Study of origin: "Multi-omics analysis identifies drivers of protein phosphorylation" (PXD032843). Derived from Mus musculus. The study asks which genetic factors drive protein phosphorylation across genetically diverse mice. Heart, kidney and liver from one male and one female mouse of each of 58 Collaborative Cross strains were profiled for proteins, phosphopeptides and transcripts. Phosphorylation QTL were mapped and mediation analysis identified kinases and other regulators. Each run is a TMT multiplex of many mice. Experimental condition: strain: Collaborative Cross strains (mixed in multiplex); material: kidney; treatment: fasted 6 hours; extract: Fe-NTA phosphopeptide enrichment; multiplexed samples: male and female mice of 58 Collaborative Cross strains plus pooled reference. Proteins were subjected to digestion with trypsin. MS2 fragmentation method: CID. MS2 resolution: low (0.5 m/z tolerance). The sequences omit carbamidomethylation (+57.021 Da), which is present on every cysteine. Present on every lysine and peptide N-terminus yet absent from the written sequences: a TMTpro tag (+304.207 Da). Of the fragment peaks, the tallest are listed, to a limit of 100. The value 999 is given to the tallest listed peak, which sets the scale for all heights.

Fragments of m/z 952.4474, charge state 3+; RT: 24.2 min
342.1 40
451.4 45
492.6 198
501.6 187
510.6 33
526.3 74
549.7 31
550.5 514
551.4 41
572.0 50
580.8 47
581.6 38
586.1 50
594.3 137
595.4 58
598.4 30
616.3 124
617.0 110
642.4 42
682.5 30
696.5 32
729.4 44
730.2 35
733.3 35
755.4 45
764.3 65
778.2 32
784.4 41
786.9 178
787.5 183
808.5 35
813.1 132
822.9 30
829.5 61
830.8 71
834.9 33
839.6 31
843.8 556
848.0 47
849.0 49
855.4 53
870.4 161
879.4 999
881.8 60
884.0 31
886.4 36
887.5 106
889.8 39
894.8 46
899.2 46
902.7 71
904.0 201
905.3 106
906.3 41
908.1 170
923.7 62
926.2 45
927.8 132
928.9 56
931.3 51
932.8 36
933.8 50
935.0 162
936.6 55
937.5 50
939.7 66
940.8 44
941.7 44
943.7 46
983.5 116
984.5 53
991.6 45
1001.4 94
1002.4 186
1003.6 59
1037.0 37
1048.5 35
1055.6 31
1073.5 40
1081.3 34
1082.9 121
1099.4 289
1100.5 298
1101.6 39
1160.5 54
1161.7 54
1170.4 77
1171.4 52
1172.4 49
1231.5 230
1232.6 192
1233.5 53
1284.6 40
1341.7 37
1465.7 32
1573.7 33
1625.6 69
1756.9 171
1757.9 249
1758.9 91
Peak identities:
594.3 → y5
905.3 → y8 +GSS(ph)
1002.4 → y9 +P
501.6 → y9²⁺
1099.4 → y10 +P
550.5 → y10²⁺
1170.4 → y11 +A
813.1 → y15²⁺
1160.5 → b8
1231.5 → b9 +A
616.3 → b9²⁺
786.9 → b12²⁺ +PED
843.8 → b13²⁺ +I
1756.9 → b14 +A
879.4 → b14²⁺
927.8 → b15²⁺ +P
342.1 → y3-H2O
1001.4 → y10-H3PO4
1082.9 → b19-H3PO4²⁺
870.4 → b14-NH3²⁺ or b14-H2O²⁺
595.4 → y5 iso1
906.3 → y8 iso1
1003.6 → y9 iso1
1171.4 → y11 iso1
1232.6 → b9 iso1
Match: HSLSSESQAPEDIAPPGSS(ph)PHANR - highly likely, 90%; or HSLSSESQAPEDIAPPGS(ph)SPHANR - less likely, 5%
These differ only in where the modification sits.
Modifications: phosphorylation on S19; Calculated monoisotopic mass: 2854.3208 Da; Mass error: -0.1 ppm; Protein match: Epidermal growth factor receptor kinase substrate 8-like protein 2 (Eps8l2, Q99K30); Organism: Mus musculus; Precursor neutral mass: 2854.320 Da; Residues the ladder does not order: H1-Q8, P10-D12, G17-S19, P20-R24